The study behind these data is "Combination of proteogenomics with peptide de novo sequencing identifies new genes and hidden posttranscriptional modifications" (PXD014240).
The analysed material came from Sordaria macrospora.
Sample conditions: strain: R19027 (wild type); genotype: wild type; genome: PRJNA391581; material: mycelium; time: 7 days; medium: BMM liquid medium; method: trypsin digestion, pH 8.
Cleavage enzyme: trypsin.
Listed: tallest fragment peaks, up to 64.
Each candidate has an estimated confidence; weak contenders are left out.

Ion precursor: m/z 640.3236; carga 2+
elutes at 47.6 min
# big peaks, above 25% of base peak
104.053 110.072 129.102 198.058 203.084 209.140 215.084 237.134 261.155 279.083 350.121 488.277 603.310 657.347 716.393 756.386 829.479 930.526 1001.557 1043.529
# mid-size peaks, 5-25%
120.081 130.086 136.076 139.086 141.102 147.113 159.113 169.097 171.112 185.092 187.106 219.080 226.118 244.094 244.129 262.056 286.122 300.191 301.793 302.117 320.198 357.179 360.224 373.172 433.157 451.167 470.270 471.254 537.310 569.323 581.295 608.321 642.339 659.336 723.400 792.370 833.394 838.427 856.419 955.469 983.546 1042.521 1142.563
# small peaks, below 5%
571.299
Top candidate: MM(+15.99)ATLLDQVNK (leaning, 80%); else M(+15.99)MATLLDQVNK (doubtful, 20%)
Too few site-determining ions to place the modification firmly.
Organism: Sordaria macrospora; Observed mass: 1278.633 Da
Marked peaks for the leading candidate:
| m/z | ion |
|---|---|
| 147.113 | y1 |
| 261.155 | y2 |
| 360.224 | y3 |
| 488.277 | y4 |
| 603.310 | y5 |
| 716.393 | y6 |
| 829.479 | y7 |
| 930.526 | y8 |
| 1001.557 | y9 |
| 279.083 | b2 |
| 350.121 | b3 |
| 451.167 | b4 |
| 792.370 | b7 |
| 129.102 | y1-H2O |
| 130.086 | y1-NH3 |
| 244.129 | y2-NH3 |
| 470.270 | y4-H2O |
| 471.254 | y4-NH3 |
| 983.546 | y9-H2O |
| 215.084 | b2-CH4SO |
| 286.122 | b3-CH4SO |
| 433.157 | b4-H2O |
| 856.419 | b8-CH4SO |
| 608.321 | prec-CH4SO^2 |
| 219.080 | M(+15.99)A internal |
| 244.094 | DQ internal |
| 357.179 | LDQ internal |
| 104.053 | imm(M) |